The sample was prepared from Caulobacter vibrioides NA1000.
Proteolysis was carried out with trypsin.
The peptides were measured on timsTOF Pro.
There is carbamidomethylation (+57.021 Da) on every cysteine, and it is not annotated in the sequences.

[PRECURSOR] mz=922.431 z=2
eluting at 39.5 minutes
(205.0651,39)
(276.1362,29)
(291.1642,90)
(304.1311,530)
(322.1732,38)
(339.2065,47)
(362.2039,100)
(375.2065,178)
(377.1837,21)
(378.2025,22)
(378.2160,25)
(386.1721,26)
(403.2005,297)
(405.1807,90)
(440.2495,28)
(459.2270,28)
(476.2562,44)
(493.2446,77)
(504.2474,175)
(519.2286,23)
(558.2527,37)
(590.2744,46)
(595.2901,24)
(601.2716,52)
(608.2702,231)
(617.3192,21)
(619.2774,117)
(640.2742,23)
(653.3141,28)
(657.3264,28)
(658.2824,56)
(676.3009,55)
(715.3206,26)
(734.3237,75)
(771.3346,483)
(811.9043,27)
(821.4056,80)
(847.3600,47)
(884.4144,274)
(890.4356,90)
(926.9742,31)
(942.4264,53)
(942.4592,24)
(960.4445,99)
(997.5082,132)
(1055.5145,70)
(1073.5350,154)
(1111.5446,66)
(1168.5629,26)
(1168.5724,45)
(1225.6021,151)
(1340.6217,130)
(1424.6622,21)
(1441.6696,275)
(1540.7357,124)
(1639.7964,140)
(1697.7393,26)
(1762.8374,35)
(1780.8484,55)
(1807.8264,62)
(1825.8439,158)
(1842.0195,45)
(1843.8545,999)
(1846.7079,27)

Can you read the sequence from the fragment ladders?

The precursor has m/z 922.431 and charge 2+, which gives a neutral mass of 1842.847 Da.

With water plus a proton (19.018) as the starting point, the y ladder from the C-terminus reads:
y 291.1642: +272.1464 = a gap, left open
y 362.2039: +71.0397 = A
y 493.2446: +131.0407 = M
y 608.2702: +115.0256 = D
y 771.3346: +163.0644 = Y
y 884.4144: +113.0798 = L/I
y 997.5082: +113.0938 = L/I
y 1111.5446: +114.0364 = N
y 1168.5629: +57.0183 = G
y 1225.6021: +57.0392 = G
y 1340.6217: +115.0196 = D
y 1441.6696: +101.0479 = T
y 1540.7357: +99.0661 = V
y 1639.7964: +99.0607 = V
Between the last y ion and the whole peptide (MH+): 204.06 = possibly G + M(+15.99) (order not shown)

b ladder, starting at 1.007 for a proton, read from the N-terminus:
b2 205.0651: +204.0578 = possibly G + M(+15.99) (order not shown)
b3 304.1311: +99.0660 = V
b4 403.2005: +99.0694 = V
b5 504.2474: +101.0469 = T
b6 619.2774: +115.0300 = D
b7 676.3009: +57.0235 = G
b9 847.3600: +171.0591 = possibly G + N (order not shown)
b10 960.4445: +113.0845 = L/I
b11 1073.5350: +113.0905 = L/I
b 1697.7393: +624.2043 = a gap, left open
(MH+ - H2O) less the final b ion: 128.10 = K

Across the two ladders, b 1697.7393 to the complement of y 291.1642: 144.04 = possibly G + S (order not shown)

These singly charged ions give only part of the sequence: <204.0578>VVTDGGNLLYDMA<144.04>K. I and L are not distinguished.

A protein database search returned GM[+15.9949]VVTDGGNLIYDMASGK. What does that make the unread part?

204.0578 Da is GM[+15.9949], whose residues add up to 204.057.
144.04 Da is SG, whose residues add up to 144.053.
Whole peptide: calculated 1842.849 Da, measured 1842.847.

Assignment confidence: 0.99
Fragment annotation: b2 at 205.0651 | a3 at 276.1362 | y3 at 291.1642 | b3 at 304.1311 | y4 at 362.2039 | a4 at 375.2065 | b4 at 403.2005 | b5-CH4SO at 440.2495 | a5 at 476.2562 | y5 at 493.2446 | b5 at 504.2474 | b6-H2O at 601.2716 | y6 at 608.2702 | b6 at 619.2774 | b7-H2O at 658.2824 | b7 at 676.3009 | b8-H2O at 715.3206 | y7 at 771.3346 | y16-NH3++ at 811.9043 | b9 at 847.3600 | y8 at 884.4144 | p-CH4SO++ at 890.4356 | b10-H2O at 942.4264 | b10 at 960.4445 | y9 at 997.5082 | b11-H2O at 1055.5145 | b11 at 1073.5350 | y10 at 1111.5446 | y11 at 1168.5629 | y12 at 1225.6021 | y13 at 1340.6217 | y14-NH3 at 1424.6622 | y14 at 1441.6696 | y15 at 1540.7357 | y16 at 1639.7964 | b17 at 1697.7393 | p at 1843.8545